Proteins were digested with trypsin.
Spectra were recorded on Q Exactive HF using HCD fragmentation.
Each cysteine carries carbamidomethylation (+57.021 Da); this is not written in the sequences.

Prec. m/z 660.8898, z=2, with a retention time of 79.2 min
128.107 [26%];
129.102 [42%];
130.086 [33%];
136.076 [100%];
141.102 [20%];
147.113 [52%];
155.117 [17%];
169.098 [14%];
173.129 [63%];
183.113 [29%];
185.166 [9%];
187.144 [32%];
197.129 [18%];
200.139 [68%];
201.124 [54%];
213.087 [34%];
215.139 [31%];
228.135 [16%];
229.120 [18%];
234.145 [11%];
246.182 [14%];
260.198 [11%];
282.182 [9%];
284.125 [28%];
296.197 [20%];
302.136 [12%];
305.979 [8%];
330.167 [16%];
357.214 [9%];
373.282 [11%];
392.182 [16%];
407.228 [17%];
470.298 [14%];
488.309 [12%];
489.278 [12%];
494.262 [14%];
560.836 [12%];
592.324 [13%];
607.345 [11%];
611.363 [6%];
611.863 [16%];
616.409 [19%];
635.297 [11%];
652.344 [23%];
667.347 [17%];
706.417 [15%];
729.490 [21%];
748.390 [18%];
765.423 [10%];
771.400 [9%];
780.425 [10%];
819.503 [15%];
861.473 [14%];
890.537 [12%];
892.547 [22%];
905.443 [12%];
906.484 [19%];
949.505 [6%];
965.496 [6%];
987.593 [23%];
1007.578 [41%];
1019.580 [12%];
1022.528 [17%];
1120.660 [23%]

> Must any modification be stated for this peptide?
Modifications to report: none.

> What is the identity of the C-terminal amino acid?
It is lysine (K).

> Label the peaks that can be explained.
mz,ion
147.113,y1
260.198,y2
373.282,y3
488.309,y4
616.409,y5
729.490,y6
892.547,y7
1007.578,y8
1120.660,y9
560.836,y9++
611.363,y10++
201.124,b2
129.102,y1-H2O
130.086,y1-NH3
470.298,y4-H2O
183.113,b2-H2O
296.197,b3-H2O
173.129,a2
187.144,internal-TL-CO
197.129,internal-TL-H2O
215.139,internal-TL
229.120,internal-LD
330.167,internal-TLD
357.214,internal-IKD
392.182,internal-LDY
136.076,Imm-Y

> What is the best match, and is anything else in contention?
- VTLDYIKDIIK - 99%

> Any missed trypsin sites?
1 (after K7).